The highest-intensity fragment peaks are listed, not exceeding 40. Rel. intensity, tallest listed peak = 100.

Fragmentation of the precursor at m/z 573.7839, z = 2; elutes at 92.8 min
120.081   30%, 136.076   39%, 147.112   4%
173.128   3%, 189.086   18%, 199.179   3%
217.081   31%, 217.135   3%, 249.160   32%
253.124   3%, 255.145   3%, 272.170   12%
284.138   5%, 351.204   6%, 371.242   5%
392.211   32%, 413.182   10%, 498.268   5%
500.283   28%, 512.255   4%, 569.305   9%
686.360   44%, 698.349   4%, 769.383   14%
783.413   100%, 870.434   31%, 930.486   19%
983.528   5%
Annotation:
y2: 272.17
y3: 371.24
y4: 500.28
y5: 686.36
y6: 783.41
y6 2+: 392.21
y7: 930.49
b2: 217.08
y2-NH3: 255.15
a2: 189.09
PW internal: 284.14
PWE internal: 413.18
F immonium: 120.08
Interpretation: SEFPWEVPR 0.99
Mods: none; Molecular formula: C54H75N13O15; Monoisotopic mass: 1145.5506 Da; Precursor error: +2.3 ppm; Cleavages seen: 6 of 8; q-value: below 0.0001; Source protein: S-adenosylmethionine synthase isoform type-1 (MAT1A, Q00266); Position in protein: 383-391; Observed mass: 1145.553 Da; Stretches of unproven order: S1-E2, P8-R9

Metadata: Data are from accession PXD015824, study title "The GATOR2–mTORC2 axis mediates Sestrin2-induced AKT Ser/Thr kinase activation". The sample was obtained from Homo sapiens. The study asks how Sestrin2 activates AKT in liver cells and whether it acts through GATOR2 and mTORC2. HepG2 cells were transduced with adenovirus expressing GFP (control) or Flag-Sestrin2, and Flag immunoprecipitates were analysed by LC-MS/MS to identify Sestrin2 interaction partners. Sample details: strain: HepG2; material: cell lysate; extract: anti-Flag pull-down; time: 24 h after adenovirus. Peptides were generated by digestion with trypsin. Fragment spectra were generated by HCD and measured on Orbitrap Fusion.